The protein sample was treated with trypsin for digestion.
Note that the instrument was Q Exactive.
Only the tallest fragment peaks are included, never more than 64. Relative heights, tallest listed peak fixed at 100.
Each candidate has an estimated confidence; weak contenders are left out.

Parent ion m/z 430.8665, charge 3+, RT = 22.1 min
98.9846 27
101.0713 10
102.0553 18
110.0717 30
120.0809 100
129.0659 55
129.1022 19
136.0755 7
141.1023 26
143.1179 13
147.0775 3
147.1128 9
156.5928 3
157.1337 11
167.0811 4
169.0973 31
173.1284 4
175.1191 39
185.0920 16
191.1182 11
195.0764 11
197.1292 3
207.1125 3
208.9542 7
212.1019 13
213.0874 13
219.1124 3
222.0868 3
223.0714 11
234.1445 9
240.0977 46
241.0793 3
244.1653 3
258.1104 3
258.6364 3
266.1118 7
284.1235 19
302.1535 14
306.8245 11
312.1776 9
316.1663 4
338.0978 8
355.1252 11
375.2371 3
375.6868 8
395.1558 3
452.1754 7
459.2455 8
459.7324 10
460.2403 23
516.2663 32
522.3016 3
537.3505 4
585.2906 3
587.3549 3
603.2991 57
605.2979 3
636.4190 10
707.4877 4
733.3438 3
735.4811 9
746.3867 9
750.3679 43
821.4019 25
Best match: EQDPAFSGFHR
Certainty: firm
Elemental formula: C57H79N17O18
Mass error: -1.0 ppm
Share of listed intensity explained: 67%
Bond coverage: 9 of 10
Precursor neutral mass: 1289.578 Da
Assignments:
m/z 175.12: y_1+ +R
m/z 312.18: y_2+ +H
m/z 156.59: y_2++
m/z 459.25: y_3+ +F
m/z 516.27: y_4+ +G
m/z 258.64: y_4++
m/z 603.30: y_5+ +S
m/z 302.15: y_5++
m/z 750.37: y_6+ +F
m/z 375.69: y_6++
m/z 821.40: y_7+ +A
m/z 459.73: y_8++ +P
m/z 306.82: y_8+++
m/z 258.11: b_2+ +EQ
m/z 585.29: y_5-H2O+
m/z 733.34: y_6-NH3+
m/z 240.10: b_2-H2O+
m/z 241.08: b_2-NH3+
m/z 355.13: b_3-H2O+
m/z 452.18: b_4-H2O+
m/z 102.06: a_1+
m/z 141.10: internal PA-CO
m/z 169.10: internal PA
m/z 185.09: internal DP-CO
m/z 191.12: internal AF-CO
m/z 213.09: internal DP
m/z 219.11: internal AF
m/z 284.12: internal DPA
m/z 316.17: internal PAF
m/z 101.07: Imm-Q
m/z 110.07: Imm-H
m/z 120.08: Imm-F